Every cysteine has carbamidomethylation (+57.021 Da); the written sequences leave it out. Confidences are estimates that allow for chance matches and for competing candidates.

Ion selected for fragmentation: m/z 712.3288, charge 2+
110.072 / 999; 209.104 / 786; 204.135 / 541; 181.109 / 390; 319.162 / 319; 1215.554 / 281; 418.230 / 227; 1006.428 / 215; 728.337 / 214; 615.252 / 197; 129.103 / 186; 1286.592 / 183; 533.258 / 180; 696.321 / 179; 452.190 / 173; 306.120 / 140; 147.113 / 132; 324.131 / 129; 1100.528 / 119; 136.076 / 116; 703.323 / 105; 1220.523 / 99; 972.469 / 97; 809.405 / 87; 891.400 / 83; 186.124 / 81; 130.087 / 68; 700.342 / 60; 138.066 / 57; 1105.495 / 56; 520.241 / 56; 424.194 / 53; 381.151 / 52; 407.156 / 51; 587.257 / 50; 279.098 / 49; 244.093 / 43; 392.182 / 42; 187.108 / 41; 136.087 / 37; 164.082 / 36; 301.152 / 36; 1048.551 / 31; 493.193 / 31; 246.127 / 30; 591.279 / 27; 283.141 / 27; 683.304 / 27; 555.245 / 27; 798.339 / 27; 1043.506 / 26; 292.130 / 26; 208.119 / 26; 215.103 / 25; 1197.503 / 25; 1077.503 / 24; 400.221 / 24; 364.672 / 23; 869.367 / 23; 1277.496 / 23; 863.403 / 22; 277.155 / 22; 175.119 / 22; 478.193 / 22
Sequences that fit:
* HADGAYLYDVDGK - 0.99
PTMs: none | Formula: C63H90N16O22 | Theoretical neutral mass: 1422.6416 Da | Intensity explained: 93% | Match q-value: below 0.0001 | Organism: Photorhabdus laumondii | Order not fixed by the main ion series: none
Fragment ions: 110.072 -> imm H, 129.103 -> y1-H2O, 130.087 -> y1-NH3, 136.076 -> imm Y, 147.113 -> y1, 181.109 -> a2, 186.124 -> y2-H2O, 187.108 -> y2-NH3, 204.135 -> y2, 209.104 -> b2, 215.103 -> internal-DV, 244.093 -> internal-ADG, 277.155 -> internal-YL, 279.098 -> internal-YD, 292.130 -> internal-GAY, 301.152 -> y3-H2O, 306.120 -> b3-H2O, 319.162 -> y3, 324.131 -> b3, 364.672 -> b7 2+, 381.151 -> b4, 392.182 -> internal-LYD, 400.221 -> y4-H2O, 407.156 -> internal-DGAY, 418.230 -> y4, 424.194 -> a5, 452.190 -> b5, 493.193 -> internal-YDVD, 533.258 -> y5, 555.245 -> internal-YLYD, 587.257 -> a6, 615.252 -> b6, 696.321 -> y6, 700.342 -> a7, 703.323 -> p-H2O 2+, 728.337 -> b7, 809.405 -> y7, 863.403 -> a8, 891.400 -> b8, 972.469 -> y8, 1006.428 -> b9, 1043.506 -> y9, 1077.503 -> a10, 1100.528 -> y10, 1105.495 -> b10, 1215.554 -> y11, 1220.523 -> b11, 1286.592 -> y12

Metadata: Sample: Photorhabdus laumondii. The proteins were cleaved with trypsin. MS instrument: Q Exactive.